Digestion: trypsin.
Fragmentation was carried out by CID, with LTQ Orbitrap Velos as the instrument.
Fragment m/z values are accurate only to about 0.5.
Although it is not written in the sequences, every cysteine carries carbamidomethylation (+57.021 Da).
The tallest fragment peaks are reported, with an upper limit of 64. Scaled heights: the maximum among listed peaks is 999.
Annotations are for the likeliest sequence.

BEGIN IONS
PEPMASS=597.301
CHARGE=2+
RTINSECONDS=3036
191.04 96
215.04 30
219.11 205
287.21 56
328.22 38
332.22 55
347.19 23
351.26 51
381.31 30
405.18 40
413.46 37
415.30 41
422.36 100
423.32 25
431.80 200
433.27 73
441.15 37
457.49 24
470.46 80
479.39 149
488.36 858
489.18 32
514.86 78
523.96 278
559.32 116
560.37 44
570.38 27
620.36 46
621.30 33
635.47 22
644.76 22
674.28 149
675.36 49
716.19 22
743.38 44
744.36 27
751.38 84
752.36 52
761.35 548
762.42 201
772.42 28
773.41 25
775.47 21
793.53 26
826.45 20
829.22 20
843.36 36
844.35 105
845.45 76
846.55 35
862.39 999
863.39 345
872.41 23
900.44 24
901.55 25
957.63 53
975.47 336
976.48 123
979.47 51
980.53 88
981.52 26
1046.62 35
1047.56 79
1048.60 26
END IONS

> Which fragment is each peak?
y3 +GFK at 351.26, y5 +HA at 559.32, y6 +D at 674.28, y7 +S at 761.35, y8 +T at 862.39, y8^2 at 431.80, y9 +I at 975.47, y9^2 at 488.36, y10 +A at 1046.62, y10^2 at 523.96, b2 +FA at 219.11, b3 +I at 332.22, b4 +T at 433.27, b7 +SDH at 772.42, b8 +A at 843.36, b9 +G at 900.44, b10 +F at 1047.56, y7-H2O at 743.38, y8-H2O at 844.35, y9-H2O^2 at 479.39, b4-H2O at 415.30, a2 at 191.04, a9 at 872.41, y4 or b8^2 at 422.36, y5 iso1 at 560.37, y6 iso1 at 675.36, y7 iso1 at 762.42, y8 iso1 at 863.39, y9 iso1 at 976.48, b10 iso1 at 1048.60

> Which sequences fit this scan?
FAITSDHAGFK (secure)

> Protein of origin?
Ribose-5-phosphate isomerase (mhp594, Q5ZZW3, Mesomycoplasma hyopneumoniae), residues 5 to 15.

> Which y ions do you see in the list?
y3, y5, y6, y7, y8, y9 and y10.

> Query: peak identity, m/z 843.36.
m/z 843.36 is b8: the first 8 residues (FAITSDHA), charge 1+.